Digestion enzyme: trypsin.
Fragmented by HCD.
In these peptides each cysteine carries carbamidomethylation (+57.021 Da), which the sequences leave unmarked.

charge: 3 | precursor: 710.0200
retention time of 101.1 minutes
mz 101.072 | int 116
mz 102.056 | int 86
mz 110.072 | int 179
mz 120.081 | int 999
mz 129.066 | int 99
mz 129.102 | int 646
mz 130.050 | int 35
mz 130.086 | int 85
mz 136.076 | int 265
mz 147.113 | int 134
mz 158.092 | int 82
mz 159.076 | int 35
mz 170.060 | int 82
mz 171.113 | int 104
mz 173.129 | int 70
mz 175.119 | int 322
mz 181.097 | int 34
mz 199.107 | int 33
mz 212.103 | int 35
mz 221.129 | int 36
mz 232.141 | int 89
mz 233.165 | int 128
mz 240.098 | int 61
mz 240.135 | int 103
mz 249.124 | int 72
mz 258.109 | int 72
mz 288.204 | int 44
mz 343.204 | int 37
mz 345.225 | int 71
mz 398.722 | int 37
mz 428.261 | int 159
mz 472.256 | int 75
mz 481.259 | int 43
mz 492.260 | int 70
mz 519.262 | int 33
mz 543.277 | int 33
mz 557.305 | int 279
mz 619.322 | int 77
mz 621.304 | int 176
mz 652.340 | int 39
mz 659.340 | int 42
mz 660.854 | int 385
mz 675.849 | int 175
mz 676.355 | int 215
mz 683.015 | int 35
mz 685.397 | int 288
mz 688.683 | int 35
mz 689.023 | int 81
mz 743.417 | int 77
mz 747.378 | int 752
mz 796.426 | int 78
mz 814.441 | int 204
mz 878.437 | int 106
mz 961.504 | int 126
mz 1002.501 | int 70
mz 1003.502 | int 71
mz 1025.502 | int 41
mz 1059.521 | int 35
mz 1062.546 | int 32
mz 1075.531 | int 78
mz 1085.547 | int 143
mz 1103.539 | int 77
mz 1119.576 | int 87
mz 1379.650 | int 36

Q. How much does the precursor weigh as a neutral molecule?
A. Mass (neutral) 2127.038 Da, computed as (m/z − 1.00728) × 3.

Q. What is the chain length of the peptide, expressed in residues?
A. 19 amino acid residues.

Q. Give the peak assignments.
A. y1 = 175.119 | y2 = 232.141 | y3 = 345.225 | y4 = 492.260 | y5 = 621.304 | y7 = 878.437 | y8 = 1025.502 | b2 = 129.066 | b5 = 519.262 | b7 = 747.378 | b10 = 1002.501 | b11 = 1103.539 | b13 = 1379.650 | y1-NH3 = 158.092 | y4-CH4SO = 428.261 | y5-CH4SO = 557.305 | y6-CH4SO = 685.397 | y7-CH4SO = 814.441 | y8-CH4SO = 961.504 | y10-CH4SO = 1119.576 | b11-H2O = 1085.547 | b11-H2O++ = 543.277 | a2 = 101.072 | precursor-CH4SO+++ = 688.683 | Imm-E = 102.056 | Imm-F = 120.081 | precursor-CH4SO+++ M+1 = 689.023 | b10 M+1 = 1003.502

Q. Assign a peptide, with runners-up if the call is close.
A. GAFSRLDPTGTFEKEM[+15.9949]IGR
P(correct): 99%